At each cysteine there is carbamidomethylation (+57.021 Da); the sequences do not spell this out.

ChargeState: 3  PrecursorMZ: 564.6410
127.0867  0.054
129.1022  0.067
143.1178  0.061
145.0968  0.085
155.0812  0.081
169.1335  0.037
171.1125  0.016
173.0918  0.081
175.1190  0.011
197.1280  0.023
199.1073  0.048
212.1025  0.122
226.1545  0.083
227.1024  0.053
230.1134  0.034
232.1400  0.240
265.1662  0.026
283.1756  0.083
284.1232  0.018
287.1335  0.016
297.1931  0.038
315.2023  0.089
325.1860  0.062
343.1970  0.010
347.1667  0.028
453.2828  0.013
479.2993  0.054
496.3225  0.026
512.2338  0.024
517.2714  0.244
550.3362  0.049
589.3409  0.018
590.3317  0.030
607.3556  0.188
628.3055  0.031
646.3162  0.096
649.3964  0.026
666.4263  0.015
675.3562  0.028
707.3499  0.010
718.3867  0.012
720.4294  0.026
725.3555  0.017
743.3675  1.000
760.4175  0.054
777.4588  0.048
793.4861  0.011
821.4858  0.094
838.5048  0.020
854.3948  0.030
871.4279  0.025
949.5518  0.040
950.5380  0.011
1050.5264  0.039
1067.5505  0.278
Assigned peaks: 175.1190: y1 +R | 232.1400: y2 +G | 347.1667: y3 +N[Deamidated] | 517.2714: y5 +GL | 646.3162: y6 +E | 743.3675: y7 +P | 871.4279: y8 +Q | 1067.5505: y10 +PV | 675.3562: y13^2 +GPK | 760.4175: y15^2 +GI | 173.0918: b2 +AT | 230.1134: b3 +G | 343.1970: b4 +I | 821.4858: b9 | 949.5518: b10 +Q | 628.3055: y6-H2O | 725.3555: y7-H2O | 854.3948: y8-NH3 | 1050.5264: y10-NH3 | 155.0812: b2-H2O | 212.1025: b3-H2O | 325.1860: b4-H2O | 607.3556: b7-H2O | 145.0968: a2 | 315.2023: a4 | 143.1178: int GI-CO | 169.1335: int PV-CO | 171.1125: int GI | 197.1280: int PV | 199.1073: int PE-CO | 226.1545: int PK | 227.1024: int PE | 283.1756: int GPK | 284.1232: int PEG | 453.2828: int KPVQ | 512.2338: int PEGLN[Deamidated] | 550.3362: int PKPVQ
Shortlist: {"ATGIGPKPVQPEGLN[Deamidated]GR": "99%"}
Mods: deamidation on N15 | Chemical formula: C73H122N22O24 | Calculated mass: 1690.9002 Da | Precursor error: +0.6 ppm | Explained intensity: 87% | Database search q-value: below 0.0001 | Source protein: Uncharacterized protein (SMACR_03183, A0A8S8ZYU0) | Residues: 8-24 | Protein's organism: Sordaria macrospora | Order not shown by the fragments: A1-T2, G5-K7, P8-V9, G13-L14

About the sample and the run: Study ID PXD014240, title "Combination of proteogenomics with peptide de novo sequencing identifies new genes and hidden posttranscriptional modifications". Organism: Sordaria macrospora. Recorded for this sample: strain: R19027 (wild type); genotype: wild type; genome: PRJNA391581; material: mycelium; time: 7 days; medium: BMM liquid medium; method: trypsin digestion, pH 8. Protein digestion was performed with trypsin.